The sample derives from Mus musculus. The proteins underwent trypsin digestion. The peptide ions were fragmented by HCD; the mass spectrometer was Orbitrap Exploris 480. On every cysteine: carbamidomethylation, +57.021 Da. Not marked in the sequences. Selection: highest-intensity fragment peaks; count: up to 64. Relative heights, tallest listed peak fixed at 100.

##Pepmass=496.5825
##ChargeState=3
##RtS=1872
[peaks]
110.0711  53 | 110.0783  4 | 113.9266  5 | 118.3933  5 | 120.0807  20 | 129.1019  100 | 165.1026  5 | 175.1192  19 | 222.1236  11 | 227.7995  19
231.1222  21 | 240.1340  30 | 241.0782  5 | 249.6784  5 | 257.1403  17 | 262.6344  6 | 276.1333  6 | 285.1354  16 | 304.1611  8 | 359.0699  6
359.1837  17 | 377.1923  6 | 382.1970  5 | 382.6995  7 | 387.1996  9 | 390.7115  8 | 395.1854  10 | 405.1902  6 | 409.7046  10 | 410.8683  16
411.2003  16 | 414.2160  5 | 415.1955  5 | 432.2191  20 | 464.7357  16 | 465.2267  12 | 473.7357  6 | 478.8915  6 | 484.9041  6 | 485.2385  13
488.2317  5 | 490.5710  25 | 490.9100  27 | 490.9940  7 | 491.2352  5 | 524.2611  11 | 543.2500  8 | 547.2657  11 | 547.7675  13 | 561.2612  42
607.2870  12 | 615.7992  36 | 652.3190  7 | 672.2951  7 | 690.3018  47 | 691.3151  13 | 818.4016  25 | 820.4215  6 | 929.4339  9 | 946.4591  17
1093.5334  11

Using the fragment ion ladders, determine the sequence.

Precursor m/z = 496.5825, charge = 3+, neutral mass = 1486.726 Da.

y ions in order from the C-terminus, measured from water plus a proton (19.018):
y1 175.1192: +156.1014 = R
y2 304.1611: +129.0419 = E
y3 432.2191: +128.0580 = Q
y4 561.2612: +129.0421 = E
y5 690.3018: +129.0406 = E
y6 818.4016: +128.0998 = K
y7 946.4591: +128.0575 = Q
y8 1093.5334: +147.0743 = F
Step from the last y ion to MH+: 394.20 = residues left unassigned

Reading, N- to C-terminus: <394.20>FQKEEQER (unresolved stretches are given as masses).

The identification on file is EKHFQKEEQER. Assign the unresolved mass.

- EKH: calculated 394.196, observed 394.20
Calculated mass 1486.716 Da; observed 1486.726 Da.

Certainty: 90%
What each peak is: {"110.0711": "immonium H", "120.0807": "immonium F", "175.1192": "y1", "240.1340": "b2-H2O", "257.1403": "internal HF-CO", "262.6344": "b4-H2O^2+", "276.1333": "internal FQ", "285.1354": "internal HF", "304.1611": "y2", "377.1923": "b3-H2O", "390.7115": "b6-H2O^2+", "409.7046": "y6^2+", "410.8683": "y9^3+", "411.2003": "y9^3+ isotope", "414.2160": "y3-H2O", "415.1955": "y3-NH3", "432.2191": "y3", "464.7357": "y7-H2O^2+", "465.2267": "y7-NH3^2+", "473.7357": "y7^2+", "490.5710": "p-H2O^3+", "490.9100": "p-NH3^3+", "524.2611": "b4-H2O", "543.2500": "y4-H2O", "547.2657": "y8^2+", "547.7675": "y8^2+ isotope", "561.2612": "y4", "607.2870": "y9-NH3^2+", "615.7992": "y9^2+", "652.3190": "b5-H2O", "672.2951": "y5-H2O", "690.3018": "y5", "818.4016": "y6", "929.4339": "y7-NH3", "946.4591": "y7", "1093.5334": "y8"}